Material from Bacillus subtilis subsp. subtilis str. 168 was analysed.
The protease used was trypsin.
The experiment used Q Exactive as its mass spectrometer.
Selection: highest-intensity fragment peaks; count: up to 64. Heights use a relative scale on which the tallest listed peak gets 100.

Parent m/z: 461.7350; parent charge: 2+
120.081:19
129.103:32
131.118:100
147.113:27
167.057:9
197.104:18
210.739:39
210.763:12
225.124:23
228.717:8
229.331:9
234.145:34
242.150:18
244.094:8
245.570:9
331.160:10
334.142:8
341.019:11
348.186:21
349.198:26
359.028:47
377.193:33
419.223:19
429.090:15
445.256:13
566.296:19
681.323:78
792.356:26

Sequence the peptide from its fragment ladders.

Precursor (2+) at m/z 461.7350: neutral mass 921.455 Da.

y series from the C-terminal end, starting value H2O + H+ (19.018):
y1 147.113: +128.095 = K
y2 234.145: +87.032 = S
y3 348.186: +114.041 = N
y4 419.223: +71.037 = A
y5 566.296: +147.073 = F
y6 681.323: +115.027 = D
How far from the last y ion to MH+? 241.14 = tentatively L/I + Q, order unknown

So far the sequence reads <241.14>DFANSK, with masses in place of the unread parts.

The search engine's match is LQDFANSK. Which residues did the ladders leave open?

- LQ: calculated 241.143, observed 241.14
The whole peptide comes to 921.456 Da, against 921.455 measured.

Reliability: confident, 99%
Peaks accounted for: {"y_1": 147.11, "y_2": 234.15, "y_3": 348.19, "y_4": 419.22, "y_5": 566.30, "y_6": 681.32, "b_2": 242.15, "y_1-H2O": 129.10, "y_3-NH3": 331.16, "y_7-NH3": 792.36, "b_2-NH3": 225.12, "int QD": 244.09, "int DFA": 334.14, "immonium F": 120.08}